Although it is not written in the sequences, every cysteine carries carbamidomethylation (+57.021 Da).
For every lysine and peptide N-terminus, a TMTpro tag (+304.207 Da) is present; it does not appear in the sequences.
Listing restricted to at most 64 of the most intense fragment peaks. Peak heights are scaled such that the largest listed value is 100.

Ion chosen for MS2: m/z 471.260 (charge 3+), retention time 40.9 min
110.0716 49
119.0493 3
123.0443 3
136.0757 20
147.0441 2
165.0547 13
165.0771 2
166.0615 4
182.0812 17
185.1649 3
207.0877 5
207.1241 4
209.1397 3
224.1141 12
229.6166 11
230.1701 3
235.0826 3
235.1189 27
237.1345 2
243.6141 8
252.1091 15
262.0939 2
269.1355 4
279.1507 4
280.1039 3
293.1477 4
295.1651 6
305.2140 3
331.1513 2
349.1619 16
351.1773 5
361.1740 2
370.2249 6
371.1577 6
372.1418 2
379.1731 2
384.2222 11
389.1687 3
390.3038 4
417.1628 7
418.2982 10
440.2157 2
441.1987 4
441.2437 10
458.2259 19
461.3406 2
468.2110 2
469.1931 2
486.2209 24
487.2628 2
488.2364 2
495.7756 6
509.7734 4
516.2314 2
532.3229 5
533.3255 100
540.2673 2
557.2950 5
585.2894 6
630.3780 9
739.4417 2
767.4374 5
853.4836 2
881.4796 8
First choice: LDPHNHVLY
Certainty: confident, 99%
Next best: -
Modified residues: only the fixed ones | Backbone bonds with an ion: 8 of 8 | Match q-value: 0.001 | Source protein: Stress-induced-phosphoprotein 1 (STIP1, P31948) | Measured neutral mass: 1410.758 Da | Specificity: one end was not made by the enzyme
Peak labels:
* 182.0812 = y1+
* 295.1651 = y2+
* 418.2982 = b1+
* 533.3255 = b2+
* 630.3780 = b3+
* 767.4374 = b4+
* 384.2222 = b4++
* 881.4796 = b5+
* 441.2437 = b5++
* 509.7734 = b6++
* 390.3038 = a1+
* 739.4417 = a4+
* 853.4836 = a5+
* 207.1241 = int PH-CO
* 209.1397 = int HV-CO
* 224.1141 = int HN-CO
* 235.1189 = int PH
* 237.1345 = int HV
* 252.1091 = int HN
* 349.1619 = int PHN
* 351.1773 = int NHV
* 389.1687 = int HNH
* 486.2209 = int PHNH
* 488.2364 = int HNHV
* 585.2894 = int PHNHV
* 110.0716 = Imm-H
* 136.0757 = Imm-Y
* 305.2140 = intact tag

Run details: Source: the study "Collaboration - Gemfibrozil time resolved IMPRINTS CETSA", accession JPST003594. The sample analysed here came from Homo sapiens. Conditions of this sample: strain: PC3; fraction: 8. The digesting enzyme was trypsin. MS2 spectra: HCD, acquired on Q Exactive.